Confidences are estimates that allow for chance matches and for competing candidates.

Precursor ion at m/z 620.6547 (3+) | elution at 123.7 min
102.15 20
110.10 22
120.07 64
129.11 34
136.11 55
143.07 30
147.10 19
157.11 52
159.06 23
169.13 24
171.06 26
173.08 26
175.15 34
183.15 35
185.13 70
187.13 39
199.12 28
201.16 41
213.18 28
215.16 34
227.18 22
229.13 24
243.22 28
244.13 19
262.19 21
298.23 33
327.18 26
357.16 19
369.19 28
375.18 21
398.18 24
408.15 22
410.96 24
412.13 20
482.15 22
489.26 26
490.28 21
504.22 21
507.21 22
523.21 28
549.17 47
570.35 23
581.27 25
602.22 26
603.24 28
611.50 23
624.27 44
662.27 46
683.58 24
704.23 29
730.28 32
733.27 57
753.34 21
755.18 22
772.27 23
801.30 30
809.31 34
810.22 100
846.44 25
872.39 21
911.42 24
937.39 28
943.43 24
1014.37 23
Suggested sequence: APAEIVLDAGIGETFNSR (99%)
PTMs: none
Calculated monoisotopic mass: 1858.9425 Da
Precursor mass error: -0.1 ppm
Matched intensity: 28%
Bond coverage: 12 of 17
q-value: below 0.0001
Precursor neutral mass: 1858.942 Da
Residues whose order the peaks leave open: A1-P2, A3-E4, L7-D8, A9-G10, F15-N16
Fragment annotation: 810.22 = y(7), 120.07 = F immonium, 157.11 = y(1)-H2O, 624.27 = y(5), 175.15 = y(1), 809.31 = b(8), 523.21 = y(4), 369.19 = b(4), 937.39 = b(10), 581.27 = b(6), 846.44 = y(16)^2+, 169.13 = b(2), 482.15 = b(5), 262.19 = y(2), 753.34 = y(6)

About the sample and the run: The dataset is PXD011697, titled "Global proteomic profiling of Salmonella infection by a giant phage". Sample origin: Salmonella phage SPN3US. Sample conditions: material: cells; medium: M9CA medium with glucose. The digestion used trypsin. Note that the instrument was Orbitrap Fusion Lumos. Fragment tolerance: 0.5 m/z.